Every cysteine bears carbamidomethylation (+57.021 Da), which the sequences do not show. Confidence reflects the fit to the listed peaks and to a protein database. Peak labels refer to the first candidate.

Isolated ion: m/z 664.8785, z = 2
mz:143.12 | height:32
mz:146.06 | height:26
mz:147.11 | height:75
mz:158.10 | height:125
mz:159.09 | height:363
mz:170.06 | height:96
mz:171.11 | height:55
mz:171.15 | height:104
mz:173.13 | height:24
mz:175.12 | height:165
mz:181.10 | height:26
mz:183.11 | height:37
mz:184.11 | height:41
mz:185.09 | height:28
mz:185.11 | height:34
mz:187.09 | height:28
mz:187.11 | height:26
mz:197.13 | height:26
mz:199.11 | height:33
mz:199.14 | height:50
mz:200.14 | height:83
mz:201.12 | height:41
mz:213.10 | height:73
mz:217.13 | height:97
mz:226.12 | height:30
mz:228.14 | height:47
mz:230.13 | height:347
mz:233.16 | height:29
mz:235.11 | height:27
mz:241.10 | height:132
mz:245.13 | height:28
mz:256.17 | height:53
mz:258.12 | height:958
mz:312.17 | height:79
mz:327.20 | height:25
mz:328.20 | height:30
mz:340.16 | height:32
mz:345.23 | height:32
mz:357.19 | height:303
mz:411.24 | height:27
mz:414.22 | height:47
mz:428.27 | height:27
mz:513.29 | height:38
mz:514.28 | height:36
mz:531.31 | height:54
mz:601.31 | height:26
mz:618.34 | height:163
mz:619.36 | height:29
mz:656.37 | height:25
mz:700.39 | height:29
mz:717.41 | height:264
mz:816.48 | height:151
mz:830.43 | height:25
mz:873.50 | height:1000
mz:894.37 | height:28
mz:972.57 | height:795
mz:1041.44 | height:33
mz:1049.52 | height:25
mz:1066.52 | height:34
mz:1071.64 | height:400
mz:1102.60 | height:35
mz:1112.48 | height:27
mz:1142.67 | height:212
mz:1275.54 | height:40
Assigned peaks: 175.12 (y1 +R); 345.23 (y3 +GL); 531.31 (y4 +W); 618.34 (y5 +S); 717.41 (y6 +V); 816.48 (y7 +V); 873.50 (y8 +G); 972.57 (y9 +V); 1071.64 (y10 +V); 1142.67 (y11 +A); 258.12 (b2 +WA); 357.19 (b3 +V); 513.29 (b5 +VG); 328.20 (y3-NH3); 514.28 (y4-NH3); 601.31 (y5-NH3); 230.13 (a2); 656.37 (prec-NH3++); 143.12 (int(AV-CO)); 171.11 (int(AV)); 171.15 (int(VV-CO)); 187.11 (int(VS)); 199.14 (int(VV)); 256.17 (int(VVG)); 159.09 (imm(W))
What it could be:
1. WAVVGVVSWGLR	near certain
Monoisotopic mass: 1327.7401 Da
Precursor mass error: +1.8 ppm
Share of listed intensity explained: 77%
Bonds covered: 10 of 11
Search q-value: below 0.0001

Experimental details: Organism: Bombyx mori. The sample: material: whole animal; time: pupa, day 3 post-pupation; stage: pupa. Digestion of the proteins employed trypsin. How were the spectra acquired? On Orbitrap Exploris 480, using HCD.